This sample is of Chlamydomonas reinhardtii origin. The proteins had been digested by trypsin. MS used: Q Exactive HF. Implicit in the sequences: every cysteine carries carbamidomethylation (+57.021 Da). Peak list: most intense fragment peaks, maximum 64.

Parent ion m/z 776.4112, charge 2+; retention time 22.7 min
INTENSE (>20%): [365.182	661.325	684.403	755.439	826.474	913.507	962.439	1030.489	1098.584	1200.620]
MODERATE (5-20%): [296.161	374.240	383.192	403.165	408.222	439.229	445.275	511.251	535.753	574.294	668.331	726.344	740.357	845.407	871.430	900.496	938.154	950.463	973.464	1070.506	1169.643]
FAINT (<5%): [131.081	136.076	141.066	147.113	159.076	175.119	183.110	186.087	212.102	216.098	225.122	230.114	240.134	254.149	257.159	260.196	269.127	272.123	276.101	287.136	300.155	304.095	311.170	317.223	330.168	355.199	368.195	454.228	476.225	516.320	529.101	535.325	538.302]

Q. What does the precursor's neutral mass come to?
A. 1550.808 Da, from (m/z − 1.00728) × 2.

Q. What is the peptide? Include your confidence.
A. [-17.0265]-QLASAGQSAAPAAAGAVK
Certainty: secure

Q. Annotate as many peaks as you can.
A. 131.081 = AS-CO internal, 141.066 = AS-H2O internal, 147.113 = y_1, 159.076 = AS internal, 186.087 = GQ internal, 212.102 = ASA-H2O internal, 216.098 = QS internal, 225.122 = b_2, 230.114 = ASA internal, 240.134 = AAP internal, 287.136 = QSA internal, 296.161 = b_3, 311.170 = AAPA internal, 317.223 = y_3, 355.199 = a_4, 365.182 = b_4-H2O, 374.240 = y_4, 383.192 = b_4, 439.229 = PAAAGA internal, 445.275 = y_5, 454.228 = b_5, 511.251 = b_6, 516.320 = y_6, 684.403 = y_8, 726.344 = b_8, 755.439 = y_9, 826.474 = y_10, 913.507 = y_11, 1098.584 = y_13

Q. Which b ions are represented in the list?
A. b2, b3, b4, b5, b6 and b8.

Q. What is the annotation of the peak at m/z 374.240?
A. Ion y_4 is the peak at m/z 374.240: the last 4 residues (GAVK), charge 1+.